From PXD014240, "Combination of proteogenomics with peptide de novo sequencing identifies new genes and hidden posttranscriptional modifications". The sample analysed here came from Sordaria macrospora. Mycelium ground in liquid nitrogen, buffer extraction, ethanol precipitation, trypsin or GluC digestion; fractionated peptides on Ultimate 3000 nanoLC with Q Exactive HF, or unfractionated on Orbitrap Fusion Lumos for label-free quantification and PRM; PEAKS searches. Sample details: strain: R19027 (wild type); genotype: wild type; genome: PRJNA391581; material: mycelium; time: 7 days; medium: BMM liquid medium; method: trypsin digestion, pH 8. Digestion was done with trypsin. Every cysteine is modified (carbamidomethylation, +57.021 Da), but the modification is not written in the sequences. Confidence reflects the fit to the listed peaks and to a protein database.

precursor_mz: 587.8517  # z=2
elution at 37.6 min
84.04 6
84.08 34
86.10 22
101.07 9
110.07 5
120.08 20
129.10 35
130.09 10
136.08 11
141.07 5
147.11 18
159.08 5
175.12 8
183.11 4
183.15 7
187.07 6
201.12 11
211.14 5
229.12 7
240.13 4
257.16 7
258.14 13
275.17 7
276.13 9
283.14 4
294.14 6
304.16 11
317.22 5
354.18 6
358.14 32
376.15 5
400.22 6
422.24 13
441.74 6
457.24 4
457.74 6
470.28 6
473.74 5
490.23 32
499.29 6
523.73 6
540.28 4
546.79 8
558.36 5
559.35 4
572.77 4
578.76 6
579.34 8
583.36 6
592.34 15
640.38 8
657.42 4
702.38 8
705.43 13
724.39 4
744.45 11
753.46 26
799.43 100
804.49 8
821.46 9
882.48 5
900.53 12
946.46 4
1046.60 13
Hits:
1. KGNAVLGIFQK, probability 0.99
Modifications: none
Calculated monoisotopic mass: 1173.6870 Da
Share of listed intensity explained: 45%
Backbone bonds with an ion: 8 of 10
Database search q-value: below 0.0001
Protein: Fatty acid synthase subunit alpha (SMACR_00841, A0A8S8ZM27)
Protein positions: 1096-1106
Peak identities: 84.04: imm(Q-NH3), 84.08: imm(K-NH3), 86.10: imm(L/I), 101.07: imm(Q), 120.08: imm(F), 129.10: y1-H2O, 130.09: y1-NH3, 147.11: y1, 257.16: y2-H2O, 258.14: y2-NH3, 275.17: y2, 283.14: b3-NH3, 354.18: b4-NH3, 422.24: y3, 470.28: b5, 579.34: prec-NH3++, 583.36: b6, 592.34: y5, 640.38: b7, 705.43: y6, 753.46: b8, 804.49: y7, 900.53: b9, 1046.60: y10
Probable co-eluting peptide: EVM[Oxidation]PLVGEER/2 at m/z 587.79, with 175.12: y1, 229.12: b2, 304.16: y2, 376.15: b3, 490.23: y4, 702.38: y6, 799.43: y7